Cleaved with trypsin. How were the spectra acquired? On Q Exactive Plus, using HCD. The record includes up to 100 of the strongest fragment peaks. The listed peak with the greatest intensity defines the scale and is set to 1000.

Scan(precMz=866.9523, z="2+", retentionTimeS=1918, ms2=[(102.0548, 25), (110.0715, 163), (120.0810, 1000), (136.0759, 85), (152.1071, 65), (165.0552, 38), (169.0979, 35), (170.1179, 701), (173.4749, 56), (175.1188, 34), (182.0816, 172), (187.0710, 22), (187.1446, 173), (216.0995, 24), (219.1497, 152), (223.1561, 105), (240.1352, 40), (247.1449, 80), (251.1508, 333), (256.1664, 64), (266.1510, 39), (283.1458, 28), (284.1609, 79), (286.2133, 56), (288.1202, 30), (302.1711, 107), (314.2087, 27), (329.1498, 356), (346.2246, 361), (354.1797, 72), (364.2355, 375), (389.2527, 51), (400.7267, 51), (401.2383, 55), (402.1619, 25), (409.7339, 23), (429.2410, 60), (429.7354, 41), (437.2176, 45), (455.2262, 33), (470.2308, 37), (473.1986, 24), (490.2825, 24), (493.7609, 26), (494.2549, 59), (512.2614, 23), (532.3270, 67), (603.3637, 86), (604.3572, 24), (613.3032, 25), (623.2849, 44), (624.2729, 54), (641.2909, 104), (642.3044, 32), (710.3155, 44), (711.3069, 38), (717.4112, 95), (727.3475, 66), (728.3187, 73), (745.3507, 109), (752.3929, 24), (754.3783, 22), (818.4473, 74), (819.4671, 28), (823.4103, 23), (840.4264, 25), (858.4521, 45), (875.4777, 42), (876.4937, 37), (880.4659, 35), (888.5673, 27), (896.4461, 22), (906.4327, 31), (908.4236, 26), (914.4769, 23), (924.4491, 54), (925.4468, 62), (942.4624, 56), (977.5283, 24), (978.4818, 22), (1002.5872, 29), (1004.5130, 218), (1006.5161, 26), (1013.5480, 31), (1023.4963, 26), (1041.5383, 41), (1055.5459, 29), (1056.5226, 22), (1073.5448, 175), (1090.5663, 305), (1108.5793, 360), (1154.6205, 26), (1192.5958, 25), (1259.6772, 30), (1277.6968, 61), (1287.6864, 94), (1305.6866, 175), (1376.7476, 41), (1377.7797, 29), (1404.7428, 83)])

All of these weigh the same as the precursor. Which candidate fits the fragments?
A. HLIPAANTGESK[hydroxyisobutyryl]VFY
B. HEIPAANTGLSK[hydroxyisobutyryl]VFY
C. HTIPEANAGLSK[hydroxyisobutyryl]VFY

HLIPAANTGESK[hydroxyisobutyryl]VFY, listed as A.

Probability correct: 0.90
Peak identities: y(1) 182.0816 | y(2) 329.1498 | b(2) 251.1508 | b(3) 364.2355 | b(5) 532.3270 | b(6) 603.3637 | b(7) 717.4112 | b(8) 818.4473 | b(8)^2+ 409.7339 | b(9) 875.4777 | b(10) 1004.5130 | b(12) 1305.6866 | b(13) 1404.7428 | y(6)-18 840.4264 | b(3)-18 346.2246 | b(8)-18^2+ 400.7267 | b(9)-18^2+ 429.2410 | b(10)-18^2+ 493.7609 | b(10)-17^2+ 494.2549 | b(11)-18 1073.5448 | b(12)-18 1287.6864 | a(2) 223.1561 | a(12) 1277.6968 | PA internal 169.0979 | GE internal 187.0710 | NT internal 216.0995 | VF-28 internal 219.1497 | PAA internal 240.1352 | VF internal 247.1449 | SK[hydroxyisobutyryl]-18 internal 284.1609 | K[hydroxyisobutyryl]V-28 internal 286.2133 | TGE internal 288.1202 | SK[hydroxyisobutyryl] internal 302.1711 | K[hydroxyisobutyryl]V internal 314.2087 | PAAN internal 354.1797 | SK[hydroxyisobutyryl]V internal 401.2383 | NTGE internal 402.1619 | PAANT internal 455.2262 | Imm-E 102.0548 | Imm-H 110.0715 | Imm-F 120.0810 | Imm-Y 136.0759